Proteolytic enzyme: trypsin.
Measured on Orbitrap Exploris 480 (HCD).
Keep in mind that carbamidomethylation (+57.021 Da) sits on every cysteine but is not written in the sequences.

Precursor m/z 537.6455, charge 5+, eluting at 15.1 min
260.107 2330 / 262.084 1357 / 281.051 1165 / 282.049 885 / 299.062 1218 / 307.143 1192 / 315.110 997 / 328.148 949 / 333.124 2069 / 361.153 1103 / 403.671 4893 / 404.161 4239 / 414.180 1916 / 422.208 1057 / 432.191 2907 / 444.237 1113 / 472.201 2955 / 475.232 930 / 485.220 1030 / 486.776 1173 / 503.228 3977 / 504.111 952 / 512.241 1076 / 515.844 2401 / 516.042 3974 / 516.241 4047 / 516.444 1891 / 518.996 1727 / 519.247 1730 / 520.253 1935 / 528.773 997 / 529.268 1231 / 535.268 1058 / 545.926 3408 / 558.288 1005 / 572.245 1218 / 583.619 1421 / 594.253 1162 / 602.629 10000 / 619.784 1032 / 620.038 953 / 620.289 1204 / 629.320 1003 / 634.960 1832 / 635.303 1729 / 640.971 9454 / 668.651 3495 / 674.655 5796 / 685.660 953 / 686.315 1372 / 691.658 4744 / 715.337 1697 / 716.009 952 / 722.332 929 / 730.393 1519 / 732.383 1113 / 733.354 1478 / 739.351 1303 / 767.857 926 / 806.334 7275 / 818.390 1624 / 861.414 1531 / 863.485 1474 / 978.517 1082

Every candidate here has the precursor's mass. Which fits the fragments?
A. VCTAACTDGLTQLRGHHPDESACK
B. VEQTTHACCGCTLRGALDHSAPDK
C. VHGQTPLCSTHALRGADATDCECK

A

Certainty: 99%
Peak assignments: 307.143 -> y2; 594.253 -> y5; 806.334 -> y7; 403.671 -> y7^2+; 472.201 -> y8^2+; 767.857 -> y13^2+; 512.241 -> y13^3+; 818.390 -> y14^2+; 545.926 -> y14^3+; 583.619 -> y15^3+; 602.629 -> y16^3+; 640.971 -> y17^3+; 674.655 -> y18^3+; 260.107 -> b2; 361.153 -> b3; 432.191 -> b4; 503.228 -> b5; 414.180 -> b4-H2O; 485.220 -> b5-H2O; 475.232 -> a5; 262.084 -> internal-CT; 315.110 -> internal-CTA-H2O; 333.124 -> internal-CTA; 404.161 -> internal-CTAA